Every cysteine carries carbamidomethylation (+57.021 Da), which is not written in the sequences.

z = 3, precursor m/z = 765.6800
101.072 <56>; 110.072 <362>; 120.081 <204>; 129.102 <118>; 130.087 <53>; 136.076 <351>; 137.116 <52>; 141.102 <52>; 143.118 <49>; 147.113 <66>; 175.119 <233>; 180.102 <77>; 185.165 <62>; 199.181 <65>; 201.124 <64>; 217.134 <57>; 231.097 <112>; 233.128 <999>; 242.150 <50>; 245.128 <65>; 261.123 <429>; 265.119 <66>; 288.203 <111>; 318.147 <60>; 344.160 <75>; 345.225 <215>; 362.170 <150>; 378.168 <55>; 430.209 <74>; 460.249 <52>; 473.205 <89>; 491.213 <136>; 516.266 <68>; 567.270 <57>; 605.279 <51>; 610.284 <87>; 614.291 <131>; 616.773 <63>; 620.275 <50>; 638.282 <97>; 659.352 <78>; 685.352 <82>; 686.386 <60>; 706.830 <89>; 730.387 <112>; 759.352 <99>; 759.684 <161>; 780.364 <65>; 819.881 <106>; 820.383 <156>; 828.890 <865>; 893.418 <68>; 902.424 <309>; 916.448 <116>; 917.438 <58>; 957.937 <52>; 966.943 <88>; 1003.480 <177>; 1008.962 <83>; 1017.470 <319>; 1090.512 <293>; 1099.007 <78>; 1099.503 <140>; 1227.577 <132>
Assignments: [(175.119, "y1"), (345.225, "y3"), (460.249, "y4"), (659.352, "y6"), (730.387, "y7"), (916.448, "y9"), (1003.480, "y10"), (1090.512, "y11"), (1227.577, "y12"), (614.291, "y12^2"), (706.830, "y14^2"), (780.364, "y15^2"), (828.890, "y16^2"), (902.424, "y17^2"), (966.943, "y18^2"), (1017.470, "y19^2"), (1099.007, "y20^2"), (261.123, "b2"), (362.170, "b3"), (491.213, "b4"), (638.282, "b5"), (605.279, "y12-H2O^2"), (819.881, "y16-H2O^2"), (820.383, "y16-NH3^2"), (893.418, "y17-H2O^2"), (957.937, "y18-H2O^2"), (1008.962, "y19-NH3^2"), (344.160, "b3-H2O"), (473.205, "b4-H2O"), (620.275, "b5-H2O"), (233.128, "a2"), (610.284, "a5"), (759.352, "precursor-H2O^3"), (759.684, "precursor-NH3^3"), (217.134, "internal-FP-CO"), (231.097, "internal-TE"), (245.128, "internal-FP"), (265.119, "internal-YT"), (378.168, "internal-TEF"), (430.209, "internal-PFGQ"), (567.270, "internal-PFGQH"), (101.072, "Imm-Q"), (110.072, "Imm-H"), (120.081, "Imm-F"), (136.076, "Imm-Y"), (1099.503, "y20^2 iso1")]
Likeliest peptide: PYTEFPFGQHSSGEAAQDAVR with an M+1 precursor
Estimated confidence: probable, 90%
Theoretical neutral mass: 2293.0400 Da
Explained intensity: 87%
Bond coverage: 16 of 20
Species: Homo sapiens
Order not shown by the fragments: G8-Q9, G13-E14, A16-Q17, A19-V20

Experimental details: The sample under study is from Homo sapiens. Sample conditions: material: prostate tissue, formalin-fixed paraffin-embedded; method: Super-SILAC spike-in standard, SAX fractionation, Q Exactive; extract: whole cell protein extract, FASP digest. The proteins underwent trypsin digestion. Fragmented using HCD.